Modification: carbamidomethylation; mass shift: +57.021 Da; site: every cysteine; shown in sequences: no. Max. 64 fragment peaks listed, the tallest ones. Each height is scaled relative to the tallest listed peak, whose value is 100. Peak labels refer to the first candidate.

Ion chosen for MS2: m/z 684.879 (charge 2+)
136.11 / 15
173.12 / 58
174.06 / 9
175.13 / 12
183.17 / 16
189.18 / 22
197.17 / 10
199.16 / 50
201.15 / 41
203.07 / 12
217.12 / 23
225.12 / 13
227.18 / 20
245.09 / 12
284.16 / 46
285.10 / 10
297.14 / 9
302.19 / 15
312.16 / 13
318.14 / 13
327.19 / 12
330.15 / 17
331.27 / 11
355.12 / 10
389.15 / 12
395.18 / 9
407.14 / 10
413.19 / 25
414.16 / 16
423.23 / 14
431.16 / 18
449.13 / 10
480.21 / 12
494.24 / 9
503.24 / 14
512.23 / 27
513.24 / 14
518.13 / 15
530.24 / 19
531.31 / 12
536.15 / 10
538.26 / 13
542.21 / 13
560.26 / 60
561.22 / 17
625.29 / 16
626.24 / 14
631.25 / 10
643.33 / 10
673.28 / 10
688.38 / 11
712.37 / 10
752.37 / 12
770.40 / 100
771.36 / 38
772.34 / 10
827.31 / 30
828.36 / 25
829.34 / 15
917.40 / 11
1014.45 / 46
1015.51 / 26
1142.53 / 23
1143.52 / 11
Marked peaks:
199.16  a2
217.12  y2-NH3
227.18  b2
284.16  b3
327.19  a4
355.12  b4
389.15  y4-NH3
503.24  y5
542.21  y6-H2O
560.26  y6
561.22  y6 M+1
673.28  y7
752.37  y8-H2O
770.40  y8
771.36  y8 M+1
917.40  y9
1014.45  y10
1015.51  y10 M+1
1142.53  y12
1143.52  y12 M+1
Rank 1: LIGAPFPIGPDGSK - confident
Protein: Light-independent protochlorophyllide reductase subunit N (chlN, Q115L3)
Position in protein: 268-281

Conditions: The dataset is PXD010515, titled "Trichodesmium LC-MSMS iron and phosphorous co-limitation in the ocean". The biological source of the sample is Trichodesmium erythraeum IMS101. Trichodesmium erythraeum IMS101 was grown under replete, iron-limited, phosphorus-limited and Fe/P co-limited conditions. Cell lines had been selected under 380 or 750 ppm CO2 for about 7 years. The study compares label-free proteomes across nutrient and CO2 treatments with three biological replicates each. Conditions of this sample: strain: IMS101. Proteins were digested with trypsin. MS instrument: Orbitrap Fusion. Fragment tolerance: 0.5 m/z.